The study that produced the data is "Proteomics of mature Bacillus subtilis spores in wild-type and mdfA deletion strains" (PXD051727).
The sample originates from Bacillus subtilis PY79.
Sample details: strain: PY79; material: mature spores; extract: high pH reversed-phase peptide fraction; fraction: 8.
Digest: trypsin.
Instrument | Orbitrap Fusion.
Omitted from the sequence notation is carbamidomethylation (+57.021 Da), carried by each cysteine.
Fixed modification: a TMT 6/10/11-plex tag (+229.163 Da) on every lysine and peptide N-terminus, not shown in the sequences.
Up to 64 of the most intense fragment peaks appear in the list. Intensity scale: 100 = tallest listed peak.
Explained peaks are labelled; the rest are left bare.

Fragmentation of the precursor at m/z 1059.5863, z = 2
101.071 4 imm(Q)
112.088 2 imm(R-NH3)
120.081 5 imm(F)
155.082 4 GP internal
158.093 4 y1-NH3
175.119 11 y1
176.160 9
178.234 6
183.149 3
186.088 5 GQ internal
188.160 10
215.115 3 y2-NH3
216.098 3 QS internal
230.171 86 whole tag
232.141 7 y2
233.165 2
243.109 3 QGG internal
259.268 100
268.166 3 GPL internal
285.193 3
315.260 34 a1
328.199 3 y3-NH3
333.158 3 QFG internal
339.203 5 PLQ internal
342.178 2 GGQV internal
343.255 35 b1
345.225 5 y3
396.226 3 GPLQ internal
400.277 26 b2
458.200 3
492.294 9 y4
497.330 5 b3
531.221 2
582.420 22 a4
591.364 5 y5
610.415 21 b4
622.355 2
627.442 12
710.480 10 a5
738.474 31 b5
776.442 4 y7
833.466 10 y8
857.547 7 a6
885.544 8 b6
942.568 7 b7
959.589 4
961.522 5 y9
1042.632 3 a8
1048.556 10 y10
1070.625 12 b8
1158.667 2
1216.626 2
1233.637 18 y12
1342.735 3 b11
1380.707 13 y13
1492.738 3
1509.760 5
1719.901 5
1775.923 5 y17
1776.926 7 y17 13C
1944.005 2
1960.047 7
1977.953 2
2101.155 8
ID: LGPLQFGQSQGGQVFLGR (0.99)
Modifications: only the fixed ones
Formula: C93[13C]4H153N26[15N]O26
Monoisotopic mass: 2117.1585 Da